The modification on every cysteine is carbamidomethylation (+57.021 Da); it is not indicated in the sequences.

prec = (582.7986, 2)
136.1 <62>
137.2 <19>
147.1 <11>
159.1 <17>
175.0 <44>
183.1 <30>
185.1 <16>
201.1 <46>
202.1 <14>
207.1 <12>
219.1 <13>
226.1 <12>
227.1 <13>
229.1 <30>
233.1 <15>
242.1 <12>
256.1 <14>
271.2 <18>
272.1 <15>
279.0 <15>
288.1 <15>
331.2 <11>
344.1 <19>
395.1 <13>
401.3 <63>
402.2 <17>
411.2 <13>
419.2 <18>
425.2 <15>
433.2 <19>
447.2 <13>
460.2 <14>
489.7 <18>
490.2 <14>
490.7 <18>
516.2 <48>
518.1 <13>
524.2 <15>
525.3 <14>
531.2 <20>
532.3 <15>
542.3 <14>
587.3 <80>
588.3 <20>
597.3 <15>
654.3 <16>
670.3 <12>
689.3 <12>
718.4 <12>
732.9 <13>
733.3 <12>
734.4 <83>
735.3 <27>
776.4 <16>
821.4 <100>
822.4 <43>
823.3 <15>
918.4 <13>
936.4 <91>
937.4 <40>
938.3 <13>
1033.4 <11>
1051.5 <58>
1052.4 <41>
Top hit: LDDSFADILR (near certain, 99%)
Precursor error: +0.3 ppm
Intensity explained: 58%
Bonds covered: 9 of 9
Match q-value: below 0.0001
Residues whose order the peaks leave open: none
Interpreted peaks: y1 +R 175.0, y2 +L 288.1, y3 +I 401.3, y4 +D 516.2, y5 +A 587.3, y6 +F 734.4, y7 +S 821.4, y7(2+) 411.2, y8 +D 936.4, y9 +D 1051.5, b2 +LD 229.1, b3 +D 344.1, y2-NH3 271.2, y8-H2O 918.4, y9-H2O 1033.4, a2 201.1, y3 iso1 402.2, y5 iso1 588.3, y6 iso1 735.3, y7 iso1 822.4, y8 iso1 937.4, y9 iso1 1052.4

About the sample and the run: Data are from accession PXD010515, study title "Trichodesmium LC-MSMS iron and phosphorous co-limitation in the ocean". Origin (species): Trichodesmium erythraeum IMS101. The sample: strain: IMS101. The protease used was trypsin. Tandem mass spectra were obtained on Orbitrap Fusion. Low-resolution MS/MS; allow 0.5 m/z on fragment masses.